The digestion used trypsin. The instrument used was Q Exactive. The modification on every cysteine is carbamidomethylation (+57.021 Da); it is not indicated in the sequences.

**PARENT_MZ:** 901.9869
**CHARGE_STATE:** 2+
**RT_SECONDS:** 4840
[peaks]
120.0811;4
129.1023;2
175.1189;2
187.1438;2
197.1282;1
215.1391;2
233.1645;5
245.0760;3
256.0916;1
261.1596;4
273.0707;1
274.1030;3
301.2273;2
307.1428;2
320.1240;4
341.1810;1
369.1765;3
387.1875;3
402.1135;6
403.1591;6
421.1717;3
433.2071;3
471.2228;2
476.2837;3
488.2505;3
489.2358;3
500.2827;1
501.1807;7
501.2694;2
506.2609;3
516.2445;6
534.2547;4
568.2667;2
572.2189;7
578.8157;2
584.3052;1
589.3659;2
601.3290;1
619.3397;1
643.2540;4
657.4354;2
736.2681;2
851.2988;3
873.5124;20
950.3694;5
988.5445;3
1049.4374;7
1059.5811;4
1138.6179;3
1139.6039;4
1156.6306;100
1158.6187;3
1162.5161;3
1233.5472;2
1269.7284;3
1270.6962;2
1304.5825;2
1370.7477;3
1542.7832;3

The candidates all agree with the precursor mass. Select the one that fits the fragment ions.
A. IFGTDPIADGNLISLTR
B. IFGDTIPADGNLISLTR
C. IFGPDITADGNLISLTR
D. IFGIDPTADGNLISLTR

(B)
Totals of matched b and y ions: 10 for A, 13 for B, 8 for C and 8 for D.

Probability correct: 99%
Peak labels:
mz,ion
120.0811,F immonium
175.1189,y1
187.1438,internal TI-CO
197.1282,internal TI-H2O
215.1391,internal TI
233.1645,a2
256.0916,internal GDT-H2O
261.1596,b2
274.1030,internal GDT
320.1240,internal FGD
387.1875,internal GDTI
421.1717,internal FGDT
433.2071,b4
476.2837,y4
506.2609,a5
516.2445,b5-H2O
534.2547,b5
578.8157,y11^2
589.3659,y5
873.5124,y8
988.5445,y9
1059.5811,y10
1138.6179,y11-H2O
1139.6039,y11-NH3
1156.6306,y11
1269.7284,y12
1370.7477,y13